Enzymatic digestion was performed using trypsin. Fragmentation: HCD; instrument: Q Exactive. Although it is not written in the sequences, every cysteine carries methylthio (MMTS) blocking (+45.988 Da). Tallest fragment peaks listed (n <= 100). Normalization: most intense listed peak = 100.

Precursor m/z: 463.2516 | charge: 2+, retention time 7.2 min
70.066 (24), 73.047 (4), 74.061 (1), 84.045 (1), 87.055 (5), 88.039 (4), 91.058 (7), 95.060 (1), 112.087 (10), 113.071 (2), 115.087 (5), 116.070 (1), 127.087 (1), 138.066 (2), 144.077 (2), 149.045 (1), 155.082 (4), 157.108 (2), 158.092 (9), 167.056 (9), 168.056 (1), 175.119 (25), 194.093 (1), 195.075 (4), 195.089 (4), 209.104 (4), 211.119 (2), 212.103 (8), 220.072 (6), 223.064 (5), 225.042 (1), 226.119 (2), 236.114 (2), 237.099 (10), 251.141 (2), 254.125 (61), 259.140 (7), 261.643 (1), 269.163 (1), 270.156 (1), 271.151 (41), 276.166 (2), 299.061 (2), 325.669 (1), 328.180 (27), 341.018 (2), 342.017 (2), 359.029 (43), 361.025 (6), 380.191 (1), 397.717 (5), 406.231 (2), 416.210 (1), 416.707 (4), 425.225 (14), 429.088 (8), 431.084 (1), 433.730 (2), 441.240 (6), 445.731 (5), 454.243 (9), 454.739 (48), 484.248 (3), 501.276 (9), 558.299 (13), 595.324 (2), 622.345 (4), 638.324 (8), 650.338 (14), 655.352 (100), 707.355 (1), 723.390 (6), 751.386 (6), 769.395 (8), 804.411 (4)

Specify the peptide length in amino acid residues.
Residues: 8.

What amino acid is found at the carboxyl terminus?
Arginine, R.

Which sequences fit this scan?
NRPGPQTR (confidence 0.99)

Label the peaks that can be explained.
655.352 y6, 254.125 b2-17, 454.739 parent-17^2+, 271.151 b2, 328.180 y6^2+, 175.119 y1, 70.066 imm(P), 425.225 b4, 650.338 b6, 558.299 y5, 112.087 imm(R-17), 158.092 y1-17, 501.276 y4, 454.243 parent-18^2+, 638.324 y6-17, 259.140 y2-17, 751.386 b7, 723.390 a7, 87.055 a1, 397.717 y7-17^2+, 622.345 a6, 155.082 int PG, 484.248 y4-17, 276.166 y2, 226.119 int PQ, 251.141 y4^2+, 406.231 y7^2+, 157.108 y1-18, 74.061 imm(T), 380.191 int PGPQ, 325.669 b6^2+, 261.643 b5^2+, 127.087 int PG-28, 84.045 imm(Q-17)

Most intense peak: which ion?
At m/z 655.352 the ion is y6, which denotes the last 6 residues (PGPQTR), charge 1+.

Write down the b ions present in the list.
b2, b4, b5, b6 and b7.

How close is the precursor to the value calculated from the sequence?
The computed m/z is 463.2518; the error is therefore -0.3 ppm.